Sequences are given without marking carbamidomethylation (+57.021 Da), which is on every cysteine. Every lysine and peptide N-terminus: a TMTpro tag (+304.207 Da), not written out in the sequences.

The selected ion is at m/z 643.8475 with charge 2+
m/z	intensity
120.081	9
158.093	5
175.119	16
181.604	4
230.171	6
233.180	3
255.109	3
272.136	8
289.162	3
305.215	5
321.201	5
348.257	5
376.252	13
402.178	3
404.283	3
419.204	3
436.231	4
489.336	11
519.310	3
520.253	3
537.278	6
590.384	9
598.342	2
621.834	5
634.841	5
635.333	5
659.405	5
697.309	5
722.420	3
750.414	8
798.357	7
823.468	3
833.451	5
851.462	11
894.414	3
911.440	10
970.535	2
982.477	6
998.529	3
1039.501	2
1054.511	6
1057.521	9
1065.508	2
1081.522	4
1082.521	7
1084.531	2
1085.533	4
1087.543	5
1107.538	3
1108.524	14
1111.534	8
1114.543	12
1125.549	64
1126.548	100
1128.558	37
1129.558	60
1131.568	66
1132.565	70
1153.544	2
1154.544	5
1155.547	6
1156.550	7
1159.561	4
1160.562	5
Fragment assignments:
mz,ion
175.119,y1
289.162,y2
436.231,y3
537.278,y4
697.309,y5
798.357,y6
911.440,y7
376.252,b1
489.336,b2
590.384,b3
750.414,b4
851.462,b5
998.529,b6
158.093,y1-NH3
272.136,y2-NH3
419.204,y3-NH3
520.253,y4-NH3
894.414,y7-NH3
833.451,b5-H2O
348.257,a1
722.420,a4
823.468,a5
970.535,a6
634.841,p-H2O^2+
635.333,p-NH3^2+
120.081,F immonium
305.215,intact tag
Top hit: ALTCTFNR
Assignment confidence: firm, 99%
Mass error: +2.4 ppm
Intensity explained: 23%
Cleavages seen: 7 of 7
Species: Mus musculus
Termini: one end was not made by the enzyme

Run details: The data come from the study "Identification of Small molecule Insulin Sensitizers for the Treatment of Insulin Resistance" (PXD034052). The sample under study is from Mus musculus. The sample: multiplex: pooled TMTpro-16plex channels of mixed experimental conditions. Digestion protease: trypsin. Spectra from Orbitrap Eclipse, fragmentation method HCD.